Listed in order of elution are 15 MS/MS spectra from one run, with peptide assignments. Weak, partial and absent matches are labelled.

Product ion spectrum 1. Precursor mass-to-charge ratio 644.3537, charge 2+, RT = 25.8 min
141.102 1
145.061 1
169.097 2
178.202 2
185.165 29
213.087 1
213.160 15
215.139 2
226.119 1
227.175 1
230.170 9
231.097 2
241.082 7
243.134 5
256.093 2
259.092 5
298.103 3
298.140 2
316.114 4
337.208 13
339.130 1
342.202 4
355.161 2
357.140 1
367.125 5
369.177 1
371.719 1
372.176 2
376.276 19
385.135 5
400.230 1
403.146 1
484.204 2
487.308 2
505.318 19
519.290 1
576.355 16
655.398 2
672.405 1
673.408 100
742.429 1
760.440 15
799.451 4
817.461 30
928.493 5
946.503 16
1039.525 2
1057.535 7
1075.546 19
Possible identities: {"VIEEGSPAEK(tmt)": "very high"}
Share of listed intensity explained: 90%
Cleavages seen: 8 of 9
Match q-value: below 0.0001
Species: Mus musculus
Measured neutral mass: 1286.693 Da
Order not fixed by the main ion series: V1-I2
Assigned peaks:
y1 376.276
y2 505.318
y3 576.355
y4 673.408
y5 760.440
y6 817.461
y7 946.503
y8 1075.546
b2 213.160
b3 342.202
y2-18 487.308
y4-18 655.398
y5-18 742.429
y5-18^2+ 371.719
y6-18 799.451
y6-18^2+ 400.230
y7-18 928.493
y8-18 1057.535
a2 185.165
int PA-28 141.102
int GS 145.061
int PA 169.097
int IE-28 215.139
int EE-28 231.097
int EE-18 241.082
int IE 243.134
int EE 259.092
int EEG-18 298.103
int PAE 298.140
int EEG 316.114
int IEE 372.176
int EEGS 403.146
whole tag 230.170

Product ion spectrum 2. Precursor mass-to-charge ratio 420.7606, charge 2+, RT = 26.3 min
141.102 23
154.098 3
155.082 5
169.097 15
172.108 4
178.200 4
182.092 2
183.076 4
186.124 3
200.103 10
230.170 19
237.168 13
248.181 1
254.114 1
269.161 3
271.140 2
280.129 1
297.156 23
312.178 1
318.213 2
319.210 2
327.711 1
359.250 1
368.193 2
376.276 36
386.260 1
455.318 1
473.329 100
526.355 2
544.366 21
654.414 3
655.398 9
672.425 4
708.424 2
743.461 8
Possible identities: {"AAGAPPK(tmt)": "high"}
Share of listed intensity explained: 72%
Cleavages seen: 4 of 6
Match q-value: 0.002
Species: Mus musculus
Measured neutral mass: 839.507 Da
Order not fixed by the main ion series: A1-G3
Assigned peaks:
y1 376.276
y2 473.329
b3 200.103
b4 271.140
b5 368.193
y1-17 359.250
y2-18 455.318
b3-18 182.092
a3 172.108
int AP-28 141.102
int AP 169.097
int AGAP 297.156
whole tag 230.170

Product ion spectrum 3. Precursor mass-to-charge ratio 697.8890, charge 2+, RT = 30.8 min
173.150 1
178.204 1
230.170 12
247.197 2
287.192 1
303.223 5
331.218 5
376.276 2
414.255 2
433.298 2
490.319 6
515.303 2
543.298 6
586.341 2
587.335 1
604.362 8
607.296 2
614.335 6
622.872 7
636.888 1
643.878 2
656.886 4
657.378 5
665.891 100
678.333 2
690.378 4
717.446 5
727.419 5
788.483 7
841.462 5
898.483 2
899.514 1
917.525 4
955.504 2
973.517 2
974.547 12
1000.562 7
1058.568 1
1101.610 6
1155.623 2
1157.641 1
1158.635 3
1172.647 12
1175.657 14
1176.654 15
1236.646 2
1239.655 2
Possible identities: {"(tmt)-TM(ox)EALNGGK(tmt)": "very high"}
Share of listed intensity explained: 65%
Cleavages seen: 8 of 8
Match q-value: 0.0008
Species: Mus musculus
Measured neutral mass: 1393.763 Da
Order not fixed by the main ion series: none
Assigned peaks:
y1 376.276
y2 433.298
y3 490.319
y4 604.362
y5 717.446
y6 788.483
y7 917.525
b1 331.218
b3 607.296
b4 678.333
y4-17 587.335
y7-18 899.514
y8-64 1000.562
b2-64 414.255
b3-64 543.298
b4-64 614.335
b5-64 727.419
b6-64 841.462
b7-64 898.483
b8-64 955.504
a1 303.223
parent-64^2+ 665.891
whole tag 230.170

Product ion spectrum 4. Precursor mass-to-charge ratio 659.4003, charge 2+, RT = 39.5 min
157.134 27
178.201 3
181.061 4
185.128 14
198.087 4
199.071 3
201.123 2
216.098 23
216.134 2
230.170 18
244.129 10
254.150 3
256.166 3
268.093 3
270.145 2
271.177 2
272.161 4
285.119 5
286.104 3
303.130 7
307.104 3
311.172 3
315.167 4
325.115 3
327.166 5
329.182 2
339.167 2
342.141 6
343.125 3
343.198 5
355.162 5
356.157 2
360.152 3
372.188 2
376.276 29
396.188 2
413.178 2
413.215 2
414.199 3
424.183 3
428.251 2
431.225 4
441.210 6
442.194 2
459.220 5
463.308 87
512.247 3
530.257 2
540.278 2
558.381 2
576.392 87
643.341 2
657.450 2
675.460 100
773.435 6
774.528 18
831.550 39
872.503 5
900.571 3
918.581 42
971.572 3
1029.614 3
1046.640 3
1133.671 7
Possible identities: {"AISQSGVVISK(tmt)": "very high"}
Share of listed intensity explained: 84%
Cleavages seen: 9 of 10
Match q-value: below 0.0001
Species: Mus musculus
Measured neutral mass: 1316.786 Da
Order not fixed by the main ion series: A1-I2
Assigned peaks:
y1 376.276
y2 463.308
y3 576.392
y4 675.460
y5 774.528
y6 831.550
y7 918.581
y8 1046.640
y9 1133.671
b2 185.128
b3 272.161
b7 643.341
y3-18 558.381
y4-18 657.450
y7-18 900.571
y8-17 1029.614
b3-18 254.150
a2 157.134
int SQ-18 198.087
int IS 201.123
int SQ 216.098
int SGV 244.129
int GVV 256.166
int SQS-18 285.119
int SQS 303.130
int ISQ-18 311.172
int ISQ 329.182
int SGVV 343.198
int SQSG 360.152
int QSGV 372.188
whole tag 230.170

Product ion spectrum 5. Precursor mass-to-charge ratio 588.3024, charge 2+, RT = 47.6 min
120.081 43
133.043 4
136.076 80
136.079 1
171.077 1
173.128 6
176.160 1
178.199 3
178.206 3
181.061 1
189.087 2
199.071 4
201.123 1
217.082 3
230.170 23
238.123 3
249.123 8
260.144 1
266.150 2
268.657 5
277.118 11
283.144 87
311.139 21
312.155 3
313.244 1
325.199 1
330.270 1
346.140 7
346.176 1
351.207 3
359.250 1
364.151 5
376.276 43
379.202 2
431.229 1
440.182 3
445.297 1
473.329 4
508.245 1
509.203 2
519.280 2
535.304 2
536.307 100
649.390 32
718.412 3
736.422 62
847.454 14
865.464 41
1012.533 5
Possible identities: {"YFESLC(cam)K(tmt)": "very high"}
Share of listed intensity explained: 93%
Cleavages seen: 6 of 6
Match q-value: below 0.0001
Species: Mus musculus
Measured neutral mass: 1174.590 Da
Order not fixed by the main ion series: none
Assigned peaks:
y1 376.276
y2 536.307
y3 649.390
y4 736.422
y5 865.464
y6 1012.533
b2 311.139
b3 440.182
y1-17 359.250
y2-17 519.280
y4-18 718.412
y5-18 847.454
b4-18 509.203
a2 283.144
int SL-28 173.128
int ES-28 189.087
int ES-18 199.071
int SL 201.123
int ES 217.082
int FE-28 249.123
int FE 277.118
int FES-18 346.140
int FES 364.151
F immonium 120.081
C(cam) immonium 133.043
Y immonium 136.076
whole tag 230.170

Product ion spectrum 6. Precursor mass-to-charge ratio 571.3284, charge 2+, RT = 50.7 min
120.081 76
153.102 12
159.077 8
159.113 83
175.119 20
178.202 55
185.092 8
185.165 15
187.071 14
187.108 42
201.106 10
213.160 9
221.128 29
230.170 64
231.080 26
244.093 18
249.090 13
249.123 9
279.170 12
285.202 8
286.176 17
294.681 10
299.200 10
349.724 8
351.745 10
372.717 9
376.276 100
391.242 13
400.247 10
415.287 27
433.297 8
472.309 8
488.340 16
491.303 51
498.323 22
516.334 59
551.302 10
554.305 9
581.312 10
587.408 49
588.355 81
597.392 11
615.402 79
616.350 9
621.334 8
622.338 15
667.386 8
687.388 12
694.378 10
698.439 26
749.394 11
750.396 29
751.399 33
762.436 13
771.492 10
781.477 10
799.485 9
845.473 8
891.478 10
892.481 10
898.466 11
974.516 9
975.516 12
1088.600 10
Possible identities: {"K(tmt)GTVM(ox)TFL": "moderate"}
Measured neutral mass: 1140.642 Da
Assigned peaks:
y2 279.170
b2 415.287
b3 516.334
b4 615.402
b5 762.436
b3-18 498.323
b4-18 597.392
b4-18^2+ 299.200
b5-64 698.439
b5-18^2+ 372.717
b6-64 799.485
b6-18 845.473
a3 488.340
a4 587.408
F immonium 120.081
whole tag 230.170

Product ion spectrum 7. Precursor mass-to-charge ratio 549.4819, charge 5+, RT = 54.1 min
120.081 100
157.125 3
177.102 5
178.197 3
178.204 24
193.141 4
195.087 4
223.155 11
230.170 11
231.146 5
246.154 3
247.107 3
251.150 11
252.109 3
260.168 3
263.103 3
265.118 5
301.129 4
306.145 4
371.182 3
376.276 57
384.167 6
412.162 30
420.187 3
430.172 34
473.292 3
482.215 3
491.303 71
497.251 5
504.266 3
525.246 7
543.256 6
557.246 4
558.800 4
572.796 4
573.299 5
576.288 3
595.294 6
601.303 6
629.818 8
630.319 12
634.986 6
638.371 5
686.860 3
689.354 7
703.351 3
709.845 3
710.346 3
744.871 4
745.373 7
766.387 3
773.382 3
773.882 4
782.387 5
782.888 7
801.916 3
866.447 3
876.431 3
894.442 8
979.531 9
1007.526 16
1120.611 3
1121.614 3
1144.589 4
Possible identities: {"EYHLPVNREPNSLHGGFTGFDK(tmt)": "low"}
Measured neutral mass: 2742.373 Da
Assigned peaks:
y1 376.276
y2 491.303
y2^2+ 246.154
y3 638.371
b3 430.172
b4 543.256
y2-18 473.292
y11-17^2+ 689.354
b3-18 412.162
b4-18 525.246
b12-18^2+ 709.845
b13-18^2+ 766.387
a2 265.118
int HG 195.087
int HL-28 223.155
int HL 251.150
int HGG 252.109
int FD 263.103
int YH 301.129
int GFT 306.145
F immonium 120.081
whole tag 230.170
b12-18^2+ isotope 710.346

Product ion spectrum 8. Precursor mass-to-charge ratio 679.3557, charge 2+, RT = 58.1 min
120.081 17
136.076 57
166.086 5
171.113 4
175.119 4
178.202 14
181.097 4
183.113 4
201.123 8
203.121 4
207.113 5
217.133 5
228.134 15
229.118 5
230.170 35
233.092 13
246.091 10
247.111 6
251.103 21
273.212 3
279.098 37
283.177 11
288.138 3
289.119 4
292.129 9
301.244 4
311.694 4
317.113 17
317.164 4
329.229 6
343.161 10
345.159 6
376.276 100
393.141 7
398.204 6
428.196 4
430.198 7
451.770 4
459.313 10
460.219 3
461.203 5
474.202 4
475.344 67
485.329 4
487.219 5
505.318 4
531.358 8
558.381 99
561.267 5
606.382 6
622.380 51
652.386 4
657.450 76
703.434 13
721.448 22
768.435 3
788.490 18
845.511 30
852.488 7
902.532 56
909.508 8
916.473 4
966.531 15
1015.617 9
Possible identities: {"YDLGGMVM(ox)VK(tmt)": "very high"}
Share of listed intensity explained: 75%
Cleavages seen: 8 of 9
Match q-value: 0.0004
Species: Mus musculus
Measured neutral mass: 1356.697 Da
Order not fixed by the main ion series: Y1-D2
Assigned peaks:
y1 376.276
y2 475.344
y3 622.380
y4 721.448
y5 852.488
y6 909.508
y7 966.531
b2 279.098
y3-64 558.381
y4-64 657.450
y4-18 703.434
y5-64 788.490
y6-64 845.511
y7-64 902.532
y8-64 1015.617
a2 251.103
int LGG 228.134
int GGM 246.091
int GMV 288.138
int DLGG 343.161
int GGMV 345.159
Y immonium 136.076
whole tag 230.170

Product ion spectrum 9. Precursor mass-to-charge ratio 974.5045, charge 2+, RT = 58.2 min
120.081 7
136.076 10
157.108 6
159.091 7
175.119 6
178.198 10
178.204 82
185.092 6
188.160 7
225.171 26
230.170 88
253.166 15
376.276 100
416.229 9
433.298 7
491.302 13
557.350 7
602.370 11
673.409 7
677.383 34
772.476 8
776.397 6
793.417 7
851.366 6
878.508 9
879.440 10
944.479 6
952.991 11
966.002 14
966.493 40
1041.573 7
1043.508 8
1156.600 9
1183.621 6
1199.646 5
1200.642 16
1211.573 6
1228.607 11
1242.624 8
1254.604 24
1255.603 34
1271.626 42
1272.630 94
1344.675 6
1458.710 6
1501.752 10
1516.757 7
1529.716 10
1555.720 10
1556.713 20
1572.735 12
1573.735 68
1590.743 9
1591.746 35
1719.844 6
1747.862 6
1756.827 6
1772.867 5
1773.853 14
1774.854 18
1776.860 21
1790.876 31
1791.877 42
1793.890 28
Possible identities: {"RLYATTSLYSDWDK(tmt)": "very high"}
Share of listed intensity explained: 36%
Cleavages seen: 7 of 13
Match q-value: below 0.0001
Species: Mus musculus
Measured neutral mass: 1946.994 Da
Order not fixed by the main ion series: R1-T6, L8-Y9
Assigned peaks:
y1 376.276
y2 491.302
y3 677.383
y5 879.440
y8 1242.624
b7 793.417
b10 1156.600
b11 1271.626
b13 1572.735
b2-17 253.166
b3-17 416.229
b7-17 776.397
b11-17 1254.604
b13-17 1555.720
Y immonium 136.076
W immonium 159.091
whole tag 230.170
b11-17 isotope 1255.603

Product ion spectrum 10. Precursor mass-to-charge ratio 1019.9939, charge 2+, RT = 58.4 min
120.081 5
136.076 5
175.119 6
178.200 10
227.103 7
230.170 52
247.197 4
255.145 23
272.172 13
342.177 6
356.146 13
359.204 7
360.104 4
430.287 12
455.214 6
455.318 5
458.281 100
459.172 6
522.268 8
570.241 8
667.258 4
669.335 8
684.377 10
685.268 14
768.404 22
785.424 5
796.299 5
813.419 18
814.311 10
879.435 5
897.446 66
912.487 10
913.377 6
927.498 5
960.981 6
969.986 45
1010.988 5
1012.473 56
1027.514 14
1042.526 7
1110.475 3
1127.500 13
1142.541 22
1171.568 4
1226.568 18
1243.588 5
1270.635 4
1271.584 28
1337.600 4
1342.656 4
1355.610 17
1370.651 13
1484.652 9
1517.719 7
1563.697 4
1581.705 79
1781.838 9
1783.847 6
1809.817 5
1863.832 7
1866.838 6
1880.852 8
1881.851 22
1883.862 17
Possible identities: {"(tmt)-K(succ)PEEVDDEVFYSPR": "high"}
Share of listed intensity explained: 79%
Cleavages seen: 13 of 13
Species: Mus musculus
Measured neutral mass: 2037.973 Da
Order not fixed by the main ion series: none
Assigned peaks:
y1 175.119
y2 272.172
y3 359.204
y4 522.268
y5 669.335
y6 768.404
y7 897.446
y8 1012.473
y9 1127.500
y10 1226.568
y11 1355.610
y12 1484.652
y13 1581.705
b1 458.281
b3 684.377
b4 813.419
b5 912.487
b6 1027.514
b7 1142.541
b8 1271.584
b9 1370.651
b10 1517.719
y2-17 255.145
y3-17 342.177
y7-18 879.435
y9-17 1110.475
y11-18 1337.600
y13-18 1563.697
a1 430.287
a4 785.424
a8 1243.588
a9 1342.656
parent-18^2+ 1010.988
int PE 227.103
int PEE 356.146
int DDE 360.104
int PEEV 455.214
int EVDD 459.172
int PEEVD 570.241
int PEEVDD 685.268
F immonium 120.081
Y immonium 136.076
whole tag 230.170

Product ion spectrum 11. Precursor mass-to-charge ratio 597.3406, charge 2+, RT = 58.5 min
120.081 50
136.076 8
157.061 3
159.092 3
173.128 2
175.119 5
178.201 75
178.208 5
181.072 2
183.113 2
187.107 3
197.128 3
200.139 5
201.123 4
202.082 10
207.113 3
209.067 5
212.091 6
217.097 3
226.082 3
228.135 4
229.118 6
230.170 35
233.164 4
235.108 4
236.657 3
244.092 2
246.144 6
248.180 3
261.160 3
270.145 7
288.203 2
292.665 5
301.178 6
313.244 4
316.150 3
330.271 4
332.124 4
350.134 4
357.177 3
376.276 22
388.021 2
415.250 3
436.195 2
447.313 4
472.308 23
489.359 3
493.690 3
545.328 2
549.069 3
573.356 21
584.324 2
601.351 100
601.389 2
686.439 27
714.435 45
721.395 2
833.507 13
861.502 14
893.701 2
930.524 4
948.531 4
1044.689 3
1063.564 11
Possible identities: {"K(tmt)NELFSNL": "moderate"}
Measured neutral mass: 1192.667 Da
Assigned peaks:
y2 246.144
b2 472.308
b3 601.351
b4 714.435
b5 861.502
b6 948.531
y2-18 228.135
y2-17 229.118
y3-17 316.150
b3-17 584.324
b6-18 930.524
a1 330.271
a3 573.356
a4 686.439
a5 833.507
int SN 202.082
int FS-28 207.113
int FS-18 217.097
int NE-18 226.082
int LF-28 233.164
int FS 235.108
int NE 244.092
int LF 261.160
int NEL 357.177
F immonium 120.081
whole tag 230.170

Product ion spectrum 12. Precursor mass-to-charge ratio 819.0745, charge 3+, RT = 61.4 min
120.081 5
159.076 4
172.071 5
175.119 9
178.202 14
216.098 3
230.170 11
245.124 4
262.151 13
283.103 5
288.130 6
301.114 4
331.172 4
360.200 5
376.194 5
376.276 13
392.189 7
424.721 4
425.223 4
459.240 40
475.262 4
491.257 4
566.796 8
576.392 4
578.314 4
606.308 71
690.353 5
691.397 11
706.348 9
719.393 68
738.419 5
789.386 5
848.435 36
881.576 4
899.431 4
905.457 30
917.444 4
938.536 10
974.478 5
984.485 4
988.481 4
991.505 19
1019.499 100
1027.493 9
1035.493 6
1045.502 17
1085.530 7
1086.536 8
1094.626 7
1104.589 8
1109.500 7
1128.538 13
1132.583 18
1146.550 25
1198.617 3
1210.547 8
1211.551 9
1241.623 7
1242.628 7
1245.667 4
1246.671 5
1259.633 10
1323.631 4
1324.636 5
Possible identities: {"(tmt)-GGDFLEGNIITGAQM(diox)SQVNSR": "high"}
Share of listed intensity explained: 68%
Cleavages seen: 14 of 20
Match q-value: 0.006
Measured neutral mass: 2454.202 Da
Order not fixed by the main ion series: G1-D3, G12-M15, S16-Q17
Assigned peaks:
y1 175.119
y2 262.151
y3 376.194
y4 475.262
y6 690.353
y10 1109.500
y11 1210.547
y12 1323.631
b3 459.240
b4 606.308
b5 719.393
b6 848.435
b7 905.457
b8 1019.499
b9 1132.583
b10 1245.667
y2-17 245.124
a4 578.314
a5 691.397
a8 991.505
a9 1104.589
int TG 159.076
int GN 172.071
int SQ 216.098
int EGN-18 283.103
int EGN 301.114
F immonium 120.081
whole tag 230.170
y11 isotope 1211.551
b10 isotope 1246.671
y12 isotope 1324.636

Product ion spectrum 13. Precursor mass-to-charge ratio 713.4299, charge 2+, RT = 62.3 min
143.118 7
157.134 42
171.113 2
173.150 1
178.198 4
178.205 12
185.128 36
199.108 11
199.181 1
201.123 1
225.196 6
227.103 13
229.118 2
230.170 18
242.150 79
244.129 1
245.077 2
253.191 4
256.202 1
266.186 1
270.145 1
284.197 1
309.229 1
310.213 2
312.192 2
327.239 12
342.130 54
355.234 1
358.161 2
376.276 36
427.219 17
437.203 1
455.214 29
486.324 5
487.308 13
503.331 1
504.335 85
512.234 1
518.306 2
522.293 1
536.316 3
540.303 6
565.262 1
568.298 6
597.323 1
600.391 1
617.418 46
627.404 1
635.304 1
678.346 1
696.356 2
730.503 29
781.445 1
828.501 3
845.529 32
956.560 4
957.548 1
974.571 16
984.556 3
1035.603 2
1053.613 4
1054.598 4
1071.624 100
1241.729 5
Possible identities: {"AIGLPEDLIQK(tmt)": "very high"}
Share of listed intensity explained: 90%
Cleavages seen: 9 of 10
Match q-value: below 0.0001
Species: Mus musculus
Measured neutral mass: 1424.845 Da
Order not fixed by the main ion series: A1-I2
Assigned peaks:
y1 376.276
y2 504.335
y3 617.418
y4 730.503
y5 845.529
y6 974.571
y7 1071.624
y7^2+ 536.316
y9 1241.729
b2 185.128
b3 242.150
b4 355.234
b7 696.356
y2-18 486.324
y2-17 487.308
y3-17 600.391
y5-17 828.501
y6-18 956.560
y6-17 957.548
y7-18 1053.613
y7-17 1054.598
b7-18 678.346
a2 157.134
a4 327.239
int IG-28 143.118
int IG 171.113
int PE-28 199.108
int DL-28 201.123
int PE 227.103
int DL 229.118
int ED 245.077
int IGL 284.197
int PED 342.130
int EDL 358.161
int LPED 455.214
int PEDLI 568.298
whole tag 230.170

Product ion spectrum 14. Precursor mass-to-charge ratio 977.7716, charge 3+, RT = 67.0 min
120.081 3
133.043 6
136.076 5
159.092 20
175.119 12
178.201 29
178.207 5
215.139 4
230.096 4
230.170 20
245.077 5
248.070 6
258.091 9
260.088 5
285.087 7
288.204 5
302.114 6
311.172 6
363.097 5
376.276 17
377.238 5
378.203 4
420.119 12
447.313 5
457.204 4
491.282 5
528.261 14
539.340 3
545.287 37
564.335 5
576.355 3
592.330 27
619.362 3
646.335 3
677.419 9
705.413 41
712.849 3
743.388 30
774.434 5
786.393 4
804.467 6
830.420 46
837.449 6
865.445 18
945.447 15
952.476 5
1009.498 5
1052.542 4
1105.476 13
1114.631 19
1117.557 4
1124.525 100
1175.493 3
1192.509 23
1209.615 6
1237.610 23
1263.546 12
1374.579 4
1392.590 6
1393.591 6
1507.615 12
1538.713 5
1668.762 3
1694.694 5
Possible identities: {"(tmt)-FGGTIC(cam)SGDIWDEASC(cam)DSPTPC(cam)LR as its M+1 isotope": "very high"}
Share of listed intensity explained: 81%
Cleavages seen: 21 of 23
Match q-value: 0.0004
Species: Mus musculus
Measured neutral mass: 2930.293 Da (M+1 peak)
Order not fixed by the main ion series: P21-C22
Assigned peaks:
y1 175.119
y2 288.204
y4 545.287
y5 646.335
y6 743.388
y7 830.420
y8 945.447
y9 1105.476
y10 1192.509
y11 1263.546
y12 1392.590
y13 1507.615
b1 377.238
b3 491.282
b4 592.330
b5 705.413
b6 865.445
b7 952.476
b8 1009.498
b9 1124.525
b10 1237.610
b12 1538.713
y4-17 528.261
y10-17 1175.493
y12-18 1374.579
a4 564.335
a5 677.419
a6 837.449
a10 1209.615
int TI 215.139
int PC(cam)-28 230.096
int DE 245.077
int C(cam)S 248.070
int PC(cam) 258.091
int SGD 260.088
int WD 302.114
int SC(cam)D 363.097
int C(cam)SGD 420.119
F immonium 120.081
C(cam) immonium 133.043
W immonium 159.092
whole tag 230.170
y12 isotope 1393.591

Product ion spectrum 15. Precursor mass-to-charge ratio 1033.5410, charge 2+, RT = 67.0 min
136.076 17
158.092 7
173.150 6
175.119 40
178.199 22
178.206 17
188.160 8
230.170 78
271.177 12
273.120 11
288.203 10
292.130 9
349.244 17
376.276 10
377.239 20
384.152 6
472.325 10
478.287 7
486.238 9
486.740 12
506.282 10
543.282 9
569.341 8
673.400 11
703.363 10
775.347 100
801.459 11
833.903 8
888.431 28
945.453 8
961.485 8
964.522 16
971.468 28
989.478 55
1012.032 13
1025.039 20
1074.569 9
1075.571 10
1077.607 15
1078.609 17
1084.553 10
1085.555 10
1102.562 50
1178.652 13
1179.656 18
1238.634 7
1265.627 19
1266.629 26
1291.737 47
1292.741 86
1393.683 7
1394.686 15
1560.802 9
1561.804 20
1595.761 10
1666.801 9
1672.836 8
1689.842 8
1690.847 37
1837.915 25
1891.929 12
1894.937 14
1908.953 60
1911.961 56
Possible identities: {"(tmt)-FEDGD(-h2o)LTLYQSNAILR": "low", "(tmt)-FED(-h2o)GDLTLYQSNAILR": "low"}
Same sequence; the site is what is uncertain.
Measured neutral mass: 2065.067 Da
Assigned peaks, assuming the first:
y1 175.119
y2 288.203
y4 472.325
y6 673.400
y7 801.459
y8 964.522
y9 1077.607
y10 1178.652
y11 1291.737
y14 1560.802
y15 1689.842
b1 377.239
b2 506.282
b5 775.347
b6 888.431
b7 989.478
b8 1102.562
b9 1265.627
b10 1393.683
y1-17 158.092
y2-17 271.177
y5-17 569.341
b7-18 971.468
b8-18 1084.553
a1 349.244
a2 478.287
a7 961.485
a8 1074.569
int SNA 273.120
int YQ 292.130
Y immonium 136.076
whole tag 230.170
a8 isotope 1075.571
y9 isotope 1078.609
b8-18 isotope 1085.555
y10 isotope 1179.656
b9 isotope 1266.629

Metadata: organism=Mus musculus. Study of how liver-specific loss of the biotin ligase Hlcs, which removes all biotin-dependent carboxylation, changes the liver proteome. Livers of 24 h fasted Hlcs floxed mice injected with eGFP (control) or iCre virus were pooled in one TMT 10-plex set and fractionated into 24 fractions. The proteins were cleaved with trypsin. The measurements used Orbitrap Fusion Lumos as the mass spectrometer and HCD for fragmentation.